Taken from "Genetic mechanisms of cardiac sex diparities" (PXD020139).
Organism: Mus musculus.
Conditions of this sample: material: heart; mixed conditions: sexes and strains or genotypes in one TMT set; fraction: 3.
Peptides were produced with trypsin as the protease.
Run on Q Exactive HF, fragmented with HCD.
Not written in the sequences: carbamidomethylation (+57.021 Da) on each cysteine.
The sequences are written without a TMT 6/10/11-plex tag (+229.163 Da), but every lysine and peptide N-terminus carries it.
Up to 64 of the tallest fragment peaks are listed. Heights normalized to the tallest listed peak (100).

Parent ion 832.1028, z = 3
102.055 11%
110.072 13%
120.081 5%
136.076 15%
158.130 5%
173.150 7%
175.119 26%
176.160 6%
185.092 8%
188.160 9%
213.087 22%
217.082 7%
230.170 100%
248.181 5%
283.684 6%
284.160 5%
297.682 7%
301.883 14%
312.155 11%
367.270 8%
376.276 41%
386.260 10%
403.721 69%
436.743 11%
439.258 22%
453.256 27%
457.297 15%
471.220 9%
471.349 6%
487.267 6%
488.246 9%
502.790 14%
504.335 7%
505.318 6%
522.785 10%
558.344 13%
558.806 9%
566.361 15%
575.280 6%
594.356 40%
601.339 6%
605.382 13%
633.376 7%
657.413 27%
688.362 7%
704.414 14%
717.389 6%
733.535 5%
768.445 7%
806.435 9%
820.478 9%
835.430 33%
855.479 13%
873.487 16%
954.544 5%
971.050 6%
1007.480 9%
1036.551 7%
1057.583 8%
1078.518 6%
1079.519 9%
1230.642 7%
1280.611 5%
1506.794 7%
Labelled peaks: 175.119 y1 +R | 488.246 y4 +PSE | 575.280 y5 +S | 688.362 y6 +I | 835.430 y7 +F | 1007.480 y9 +GN(deam) | 1078.518 y10 +A | 457.297 b3 +VAG | 594.356 b4 +H | 297.682 b4^2 | 806.435 b6 +PD | 403.721 b6^2 | 453.256 b7^2 +V | 502.790 b8^2 +V | 471.220 y4-NH3 | 566.361 a4 | 312.155 PDV internal | 102.055 Imm-E | 110.072 Imm-H | 120.081 Imm-F | 230.170 whole tag
Rank 1: VAGHPDVVINNAAGN(deam)FISPSER (98%)
PTMs: deamidation on N15; Calculated monoisotopic mass: 2493.2815 Da; Error: +2.0 ppm; Matched intensity: 51%; Bonds covered: 12 of 21; From protein: 2,4-dienoyl-CoA reductase [(3E)-enoyl-CoA-producing], mitochondrial (Decr1, Q9CQ62); Residues: 134-155; Taxon: Mus musculus; Measured neutral mass: 2493.287 Da; Residues the ladder does not order: V1-G3, P5-D6, I9-A12, G14-N15, P19-E21